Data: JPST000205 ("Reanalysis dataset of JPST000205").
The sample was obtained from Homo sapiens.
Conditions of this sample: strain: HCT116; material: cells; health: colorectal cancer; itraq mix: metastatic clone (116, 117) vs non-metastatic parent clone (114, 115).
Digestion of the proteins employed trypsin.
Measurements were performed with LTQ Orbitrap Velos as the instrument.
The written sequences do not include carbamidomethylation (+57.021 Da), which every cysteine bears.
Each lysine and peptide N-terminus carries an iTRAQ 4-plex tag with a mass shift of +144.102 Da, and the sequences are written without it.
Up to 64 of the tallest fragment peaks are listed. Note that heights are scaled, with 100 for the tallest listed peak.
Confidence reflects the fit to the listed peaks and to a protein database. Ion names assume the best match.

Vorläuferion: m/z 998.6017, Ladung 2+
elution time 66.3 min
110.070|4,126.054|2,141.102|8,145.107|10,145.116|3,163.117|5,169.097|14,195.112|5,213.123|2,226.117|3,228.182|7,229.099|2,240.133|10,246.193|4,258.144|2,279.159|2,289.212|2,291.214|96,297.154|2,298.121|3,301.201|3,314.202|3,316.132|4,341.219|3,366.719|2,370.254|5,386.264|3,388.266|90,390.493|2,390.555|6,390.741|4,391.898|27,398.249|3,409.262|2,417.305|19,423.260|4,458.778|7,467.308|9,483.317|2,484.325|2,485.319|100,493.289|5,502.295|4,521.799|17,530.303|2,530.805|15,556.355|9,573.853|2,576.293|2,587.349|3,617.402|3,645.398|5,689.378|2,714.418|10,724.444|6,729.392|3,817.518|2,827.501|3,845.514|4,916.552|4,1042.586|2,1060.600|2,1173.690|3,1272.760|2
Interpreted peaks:
mz,ion
291.21,y1
388.27,y2
485.32,y3
556.36,y4
724.44,y6
417.31,b1
645.40,b3
845.51,b5
916.55,b6
1060.60,b8
530.81,b8++
1173.69,b9
587.35,b9++
1272.76,b10
370.25,y2-H2O
467.31,y3-H2O
714.42,b4-H2O
827.50,b5-H2O
1042.59,b8-H2O
521.80,b8-H2O++
617.40,a3
817.52,a5
141.10,int. PA-CO
169.10,int. PA
195.11,int. PP
229.10,int. PM
240.13,int. PAA
258.14,int. SGL
298.12,int. PMS-H2O
316.13,int. PMS
145.11,whole tag
ID: KPMSLASGLVPAAPPK (confidence 0.99)
Formula: C83[13C]9H158N21[15N]3O22S
Protein's organism: Homo sapiens
Observed mass: 1995.189 Da
Order not fixed by the main ion series: P2-M3, S4-L5, S7-G8, P11-A12